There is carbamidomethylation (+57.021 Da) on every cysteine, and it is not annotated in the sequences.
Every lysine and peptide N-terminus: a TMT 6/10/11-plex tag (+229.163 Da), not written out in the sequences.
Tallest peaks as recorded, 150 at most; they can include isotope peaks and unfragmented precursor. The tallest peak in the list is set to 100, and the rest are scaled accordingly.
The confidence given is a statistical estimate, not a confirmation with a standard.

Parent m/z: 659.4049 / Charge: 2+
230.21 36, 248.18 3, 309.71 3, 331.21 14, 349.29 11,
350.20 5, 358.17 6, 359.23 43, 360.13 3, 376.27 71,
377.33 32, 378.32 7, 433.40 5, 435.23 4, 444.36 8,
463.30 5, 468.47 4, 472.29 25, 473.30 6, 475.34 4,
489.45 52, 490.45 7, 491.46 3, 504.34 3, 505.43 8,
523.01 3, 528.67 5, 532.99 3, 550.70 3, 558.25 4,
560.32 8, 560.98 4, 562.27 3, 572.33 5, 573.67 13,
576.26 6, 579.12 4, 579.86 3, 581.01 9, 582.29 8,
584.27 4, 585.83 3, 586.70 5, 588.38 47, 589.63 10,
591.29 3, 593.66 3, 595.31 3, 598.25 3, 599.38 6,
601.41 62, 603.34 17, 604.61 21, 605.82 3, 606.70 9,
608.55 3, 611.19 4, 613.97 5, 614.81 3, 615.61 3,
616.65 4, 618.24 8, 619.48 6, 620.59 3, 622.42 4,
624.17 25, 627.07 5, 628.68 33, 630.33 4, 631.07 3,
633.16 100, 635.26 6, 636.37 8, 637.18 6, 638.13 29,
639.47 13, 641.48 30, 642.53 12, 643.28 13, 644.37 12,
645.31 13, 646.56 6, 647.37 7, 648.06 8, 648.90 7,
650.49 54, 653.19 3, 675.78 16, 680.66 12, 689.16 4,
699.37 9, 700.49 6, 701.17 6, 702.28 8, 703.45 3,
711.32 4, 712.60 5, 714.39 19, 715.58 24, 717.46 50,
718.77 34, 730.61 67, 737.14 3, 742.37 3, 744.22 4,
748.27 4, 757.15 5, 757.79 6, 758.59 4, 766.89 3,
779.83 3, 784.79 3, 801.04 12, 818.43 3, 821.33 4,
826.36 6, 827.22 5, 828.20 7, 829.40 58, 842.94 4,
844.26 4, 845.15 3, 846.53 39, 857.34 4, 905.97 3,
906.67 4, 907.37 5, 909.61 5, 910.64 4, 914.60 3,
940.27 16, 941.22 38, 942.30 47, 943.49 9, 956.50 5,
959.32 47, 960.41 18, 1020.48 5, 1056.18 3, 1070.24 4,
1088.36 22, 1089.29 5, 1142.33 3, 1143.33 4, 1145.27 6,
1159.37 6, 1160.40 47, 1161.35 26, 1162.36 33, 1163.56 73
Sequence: ELEEVIK - 65%; or ELEEVLK - 35%
These differ only by I and L, which have the same mass.
Neutral mass: 1316.795 Da
Annotation for the first candidate:
| m/z | ion |
|---|---|
| 331.21 | a1 |
| 359.23 | b1 |
| 360.13 | b1 iso1 |
| 376.27 | y1 |
| 444.36 | a2 |
| 472.29 | b2 |
| 473.30 | b2 iso1 |
| 489.45 | y2 |
| 490.45 | y2 iso1 |
| 588.38 | y3 |
| 601.41 | b3 |
| 650.49 | precursor-18^2+ |
| 717.46 | y4 |
| 829.40 | b5 |
| 846.53 | y5 |

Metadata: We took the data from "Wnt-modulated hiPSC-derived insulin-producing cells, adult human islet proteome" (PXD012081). Sample species: Homo sapiens. The protease used was trypsin. Mass spectrometer: Orbitrap Fusion. Fragmentation method: CID. Low-resolution MS/MS; allow 0.5 m/z on fragment masses.